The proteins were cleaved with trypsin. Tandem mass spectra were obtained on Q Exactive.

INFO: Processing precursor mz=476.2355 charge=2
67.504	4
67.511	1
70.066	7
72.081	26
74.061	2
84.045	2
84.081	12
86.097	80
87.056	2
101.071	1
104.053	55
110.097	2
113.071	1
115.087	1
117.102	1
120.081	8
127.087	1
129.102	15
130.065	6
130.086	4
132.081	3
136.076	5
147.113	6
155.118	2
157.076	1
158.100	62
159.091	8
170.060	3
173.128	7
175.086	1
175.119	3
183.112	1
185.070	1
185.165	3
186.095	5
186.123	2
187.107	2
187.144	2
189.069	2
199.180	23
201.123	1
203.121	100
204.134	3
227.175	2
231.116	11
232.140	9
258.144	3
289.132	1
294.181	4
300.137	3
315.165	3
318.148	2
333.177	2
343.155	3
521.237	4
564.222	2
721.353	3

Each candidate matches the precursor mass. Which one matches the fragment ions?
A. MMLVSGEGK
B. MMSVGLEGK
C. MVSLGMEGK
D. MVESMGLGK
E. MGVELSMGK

Option C, MVSLGMEGK.

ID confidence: secure
Peak annotations:
imm V	72.081
imm E-H2O	84.045
imm K-NH3	84.081
imm L/I	86.097
imm M	104.053
y1-H2O	129.102
y1-NH3	130.086
y1	147.113
int. SL-CO	173.128
int. SL-H2O	183.112
y2-H2O	186.123
y2-NH3	187.107
int. GM	189.069
int. SL	201.123
a2	203.121
y2	204.134
b2	231.116
int. SLG	258.144
b3-H2O	300.137
y3-H2O	315.165
b3	318.148
y3	333.177
y5	521.237
y7	721.353